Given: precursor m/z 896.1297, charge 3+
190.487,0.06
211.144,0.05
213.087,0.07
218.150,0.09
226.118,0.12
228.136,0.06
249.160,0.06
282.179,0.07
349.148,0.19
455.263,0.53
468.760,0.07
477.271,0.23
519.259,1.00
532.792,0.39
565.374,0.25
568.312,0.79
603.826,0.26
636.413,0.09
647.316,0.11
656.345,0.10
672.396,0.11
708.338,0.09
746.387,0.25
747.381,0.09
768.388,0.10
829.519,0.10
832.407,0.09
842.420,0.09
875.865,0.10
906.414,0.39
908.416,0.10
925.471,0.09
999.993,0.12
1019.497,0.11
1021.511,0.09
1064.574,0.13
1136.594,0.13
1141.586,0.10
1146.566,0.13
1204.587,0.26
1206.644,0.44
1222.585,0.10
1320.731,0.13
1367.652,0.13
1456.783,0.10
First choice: IPIAGIAGDQQAALYGQLC[+57.0215]VQPGM[+15.9949]AK 98%
Elemental formula: C117H192N32O36S2 | Precursor error: +2.0 ppm | Share of listed intensity explained: 55% | Order not shown by the fragments: I1-P2, I3-A4, G5-I6, G8-Q11, G16-Q17, P22-M24, A25-K26
Peaks accounted for:
211.144 → b2
218.150 → y2
226.118 → int. QP
228.136 → int. VQ
282.179 → int. PIA
349.148 → int. YGQ
455.263 → y5-CH4SO
519.259 → y5
565.374 → b6
636.413 → b7
647.316 → y6
746.387 → y7
842.420 → y8-CH4SO
906.414 → y8
1019.497 → y9
1064.574 → b11
1146.566 → y22 2+
1204.587 → y11
1206.644 → b13
1367.652 → y12

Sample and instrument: The proteins had been digested by trypsin. Fragmentation: HCD; instrument: Q Exactive HF.